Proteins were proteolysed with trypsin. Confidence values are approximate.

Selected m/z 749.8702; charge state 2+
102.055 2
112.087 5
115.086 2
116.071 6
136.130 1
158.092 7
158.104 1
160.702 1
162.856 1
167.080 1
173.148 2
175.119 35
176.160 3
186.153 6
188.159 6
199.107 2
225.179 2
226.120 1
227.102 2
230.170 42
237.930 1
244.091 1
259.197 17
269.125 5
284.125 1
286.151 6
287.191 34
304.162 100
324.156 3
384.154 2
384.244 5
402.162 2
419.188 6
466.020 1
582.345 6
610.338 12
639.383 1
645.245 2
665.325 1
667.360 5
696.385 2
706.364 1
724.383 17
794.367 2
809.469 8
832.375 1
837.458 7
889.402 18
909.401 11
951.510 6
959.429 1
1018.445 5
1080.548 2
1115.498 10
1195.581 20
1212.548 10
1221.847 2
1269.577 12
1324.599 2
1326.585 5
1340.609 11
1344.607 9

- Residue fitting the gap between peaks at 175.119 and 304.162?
  A residue mass of 129.043, that of glutamate (E), matches the observed gap of 129.043.

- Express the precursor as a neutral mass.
  (m/z − 1.00728) × 2 = 1497.726 Da.

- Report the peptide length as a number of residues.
  A total of 12 residues.

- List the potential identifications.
  [+229.1629]-GPPEGGLNEDER (confidence 0.99)

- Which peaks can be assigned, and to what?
  102.055 = Imm-E, 112.087 = Imm-R-NH3, 158.092 = y1-NH3, 175.119 = y1, 199.107 = PE-CO internal, 227.102 = PE internal, 230.170 = tag ion, 244.091 = NE internal, 259.197 = a1, 284.125 = PEG internal, 286.151 = y2-H2O, 287.191 = b1, 304.162 = y2, 324.156 = PPE internal, 384.244 = b2, 402.162 = y3-NH3, 419.188 = y3, 582.345 = a4, 610.338 = b4, 645.245 = y5-NH3, 667.360 = b5, 696.385 = a6, 724.383 = b6, 832.375 = y7, 889.402 = y8, 951.510 = b8, 1018.445 = y9, 1080.548 = b9, 1115.498 = y10, 1195.581 = b10, 1212.548 = y11